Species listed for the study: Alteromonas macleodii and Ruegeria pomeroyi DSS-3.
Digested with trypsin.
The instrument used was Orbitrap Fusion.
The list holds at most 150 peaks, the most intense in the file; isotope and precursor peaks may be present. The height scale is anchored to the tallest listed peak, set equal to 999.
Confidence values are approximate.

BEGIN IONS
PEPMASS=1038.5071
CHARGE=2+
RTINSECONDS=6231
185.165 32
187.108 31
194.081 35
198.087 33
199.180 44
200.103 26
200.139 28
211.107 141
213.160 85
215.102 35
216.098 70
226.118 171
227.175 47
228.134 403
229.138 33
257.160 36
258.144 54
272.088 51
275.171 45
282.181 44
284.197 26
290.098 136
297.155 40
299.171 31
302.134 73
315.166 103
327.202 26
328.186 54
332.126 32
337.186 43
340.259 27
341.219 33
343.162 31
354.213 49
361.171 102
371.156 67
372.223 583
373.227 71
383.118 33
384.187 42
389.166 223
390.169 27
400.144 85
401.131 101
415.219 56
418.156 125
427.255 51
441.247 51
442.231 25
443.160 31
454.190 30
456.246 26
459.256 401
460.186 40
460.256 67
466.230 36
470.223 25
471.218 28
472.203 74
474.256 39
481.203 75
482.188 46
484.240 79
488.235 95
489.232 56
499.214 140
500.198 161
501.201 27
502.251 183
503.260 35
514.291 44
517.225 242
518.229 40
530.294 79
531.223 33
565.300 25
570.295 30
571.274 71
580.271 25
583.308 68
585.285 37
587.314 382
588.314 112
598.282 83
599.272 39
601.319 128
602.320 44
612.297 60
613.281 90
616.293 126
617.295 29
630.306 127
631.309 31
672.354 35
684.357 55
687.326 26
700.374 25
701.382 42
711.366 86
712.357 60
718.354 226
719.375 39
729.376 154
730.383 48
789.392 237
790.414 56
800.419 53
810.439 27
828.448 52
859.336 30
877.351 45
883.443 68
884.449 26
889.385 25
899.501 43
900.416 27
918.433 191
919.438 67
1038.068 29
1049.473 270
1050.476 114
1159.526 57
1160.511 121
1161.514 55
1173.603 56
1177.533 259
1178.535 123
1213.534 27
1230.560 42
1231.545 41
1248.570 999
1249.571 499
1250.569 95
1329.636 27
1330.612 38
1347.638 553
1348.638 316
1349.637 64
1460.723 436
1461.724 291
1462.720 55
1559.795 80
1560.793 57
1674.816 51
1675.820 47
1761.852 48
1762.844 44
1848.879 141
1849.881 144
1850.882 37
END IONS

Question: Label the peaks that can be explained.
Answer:
275.17 y2
372.22 y3
459.26 y4
530.29 y5
587.31 y6
718.35 y7
789.39 y8
918.43 y9
1049.47 y10
1177.53 y11
1248.57 y12
1347.64 y13
1460.72 y14
1559.80 y15
1674.82 y16
1761.85 y17
1848.88 y18
228.13 b2
315.17 b3
517.23 b5
616.29 b6
729.38 b7
828.45 b8
257.16 y2-18
258.14 y2-17
354.21 y3-18
441.25 y4-18
442.23 y4-17
900.42 y9-18
1159.53 y11-18
1160.51 y11-17
1230.56 y12-18
1231.55 y12-17
1329.64 y13-18
1330.61 y13-17
211.11 b2-17
297.16 b3-18
384.19 b4-18
499.21 b5-18
500.20 b5-17
598.28 b6-18
599.27 b6-17
711.37 b7-18
712.36 b7-17
810.44 b8-18
200.14 a2
489.23 a5
701.38 a7
185.17 int VL-28
187.11 int DV-28
198.09 int QS-18
200.10 int AQ
213.16 int VL
215.10 int DV
216.10 int QS
226.12 int PQ
272.09 int SSD-18
284.20 int LVA
290.10 int SSD
299.17 int VAQ
302.13 int SDV
328.19 int DVL
332.13 int MEA
389.17 int SSDV
415.22 int SDVL
418.16 int QSSD
427.26 int DVLV
460.19 int AQME
229.14 b2 iso1
373.23 y3 iso1
390.17 int SSDV iso1
460.26 y4 iso1
501.20 b5-17 iso1
518.23 b5 iso1
588.31 y6 iso1
617.30 b6 iso1
730.38 b7 iso1
919.44 y9 iso1
1050.48 y10 iso1
1161.51 y11-17 iso1
1178.54 y11 iso1
1249.57 y12 iso1
1250.57 y12 iso2
1348.64 y13 iso1
1349.64 y13 iso2
1461.72 y14 iso1
1462.72 y14 iso2
1560.79 y15 iso1
1675.82 y16 iso1
1762.84 y17 iso1
1849.88 y18 iso1
1850.88 y18 iso2

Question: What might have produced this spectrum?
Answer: VQSSDVLVAQMEAMGASPQK
Posterior probability: 99%

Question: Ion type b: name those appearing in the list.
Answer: b2, b3, b5, b6, b7 and b8.

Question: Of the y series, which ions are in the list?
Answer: y2, y3, y4, y5, y6, y7, y8, y9, y10, y11, y12, y13, y14, y15, y16, y17 and y18.

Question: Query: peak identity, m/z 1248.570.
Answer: The peak at m/z 1248.570 is assigned to y12, which represents the last 12 residues (AQMEAMGASPQK), charge 1+.

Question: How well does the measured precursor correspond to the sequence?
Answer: Theoretical m/z = 1038.5086, thus error = -1.5 ppm.